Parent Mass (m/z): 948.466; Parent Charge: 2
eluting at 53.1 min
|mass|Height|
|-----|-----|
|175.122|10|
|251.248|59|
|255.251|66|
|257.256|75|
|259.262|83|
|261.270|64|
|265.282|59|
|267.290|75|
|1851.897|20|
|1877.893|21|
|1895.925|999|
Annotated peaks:
175.122,y1+
1895.925,prec+
Best candidate: (tmtpro)-DQSTEQTPSDLSQR (uncertain)

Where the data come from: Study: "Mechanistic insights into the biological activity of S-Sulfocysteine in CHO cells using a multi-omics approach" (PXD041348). Origin (species): Cricetulus griseus. The sample: run type: fraction series; strain: CHO-K1 GS; material: cells; extract: tryptic peptides, high pH reversed-phase fraction; fraction: fraction 1. Proteolytic enzyme: trypsin. MS instrument: timsTOF Pro.